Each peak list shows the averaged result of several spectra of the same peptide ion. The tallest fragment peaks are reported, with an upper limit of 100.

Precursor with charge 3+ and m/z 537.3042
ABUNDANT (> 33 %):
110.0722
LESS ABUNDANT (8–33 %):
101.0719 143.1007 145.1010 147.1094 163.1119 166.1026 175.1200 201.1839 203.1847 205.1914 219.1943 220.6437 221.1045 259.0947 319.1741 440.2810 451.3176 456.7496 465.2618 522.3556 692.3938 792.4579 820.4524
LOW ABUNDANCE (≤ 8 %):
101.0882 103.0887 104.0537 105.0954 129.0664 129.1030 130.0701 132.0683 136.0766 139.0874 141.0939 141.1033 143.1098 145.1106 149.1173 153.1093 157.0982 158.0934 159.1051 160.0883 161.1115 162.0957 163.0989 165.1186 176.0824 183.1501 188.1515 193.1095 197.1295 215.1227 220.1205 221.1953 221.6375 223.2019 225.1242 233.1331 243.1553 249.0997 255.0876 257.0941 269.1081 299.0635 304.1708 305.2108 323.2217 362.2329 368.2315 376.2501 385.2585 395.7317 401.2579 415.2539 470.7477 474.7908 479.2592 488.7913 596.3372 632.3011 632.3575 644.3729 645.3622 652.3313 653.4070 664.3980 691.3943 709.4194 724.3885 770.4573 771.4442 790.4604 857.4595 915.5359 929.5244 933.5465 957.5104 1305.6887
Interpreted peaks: 101.0719 [Imm-Q], 104.0537 [Imm-M], 110.0722 [Imm-H], 136.0766 [Imm-Y], 305.2108 [tag ion], 395.7317 [y4²⁺], 451.3176 [y1], 470.7477 [b5-NH3²⁺], 479.2592 [b5²⁺], 522.3556 [y2], 664.3980 [a3], 692.3938 [b3], 790.4604 [y4], 792.4579 [a4], 820.4524 [b4], 929.5244 [a5], 957.5104 [b5]
Peptide candidates:
  (itraq8)-Q(pyro)LYQHMAK(itraq8) - 0.99
PTMs: an iTRAQ 8-plex tag on the N-terminus, cyclisation to pyroglutamate on Q1 and an iTRAQ 8-plex tag on K8 | Elemental formula: C59[13C]14H116N18[15N]2O18S | Cleavages seen: 5 of 7 | Protein match: Z-ring associated protein G (zapG, P0ADW3) | Protein positions: 72-79 | Order taken from the database: Q1-Y3

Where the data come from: The sample was taken from Escherichia coli. Ions fragmented via HCD.